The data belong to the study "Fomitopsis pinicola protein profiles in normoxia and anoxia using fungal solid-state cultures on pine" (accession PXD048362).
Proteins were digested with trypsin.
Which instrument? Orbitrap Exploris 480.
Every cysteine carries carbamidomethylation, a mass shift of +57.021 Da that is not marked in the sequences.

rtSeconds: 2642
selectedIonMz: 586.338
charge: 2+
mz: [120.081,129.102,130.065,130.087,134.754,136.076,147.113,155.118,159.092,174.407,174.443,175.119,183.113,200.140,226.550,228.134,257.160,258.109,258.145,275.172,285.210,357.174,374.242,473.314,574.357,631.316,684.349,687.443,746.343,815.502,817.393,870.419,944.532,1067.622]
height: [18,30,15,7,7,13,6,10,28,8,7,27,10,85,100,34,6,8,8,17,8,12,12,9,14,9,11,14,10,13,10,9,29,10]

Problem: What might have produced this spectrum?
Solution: NLEQLTVVQK [confident, 99%]

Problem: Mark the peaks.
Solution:
147.11  y1
275.17  y2
374.24  y3
473.31  y4
574.36  y5
687.44  y6
815.50  y7
944.53  y8
228.13  b2
357.17  b3
129.10  y1-H2O
130.09  y1-NH3
257.16  y2-H2O
258.15  y2-NH3
200.14  a2
258.11  int(EQ)

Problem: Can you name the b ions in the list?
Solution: b2 and b3.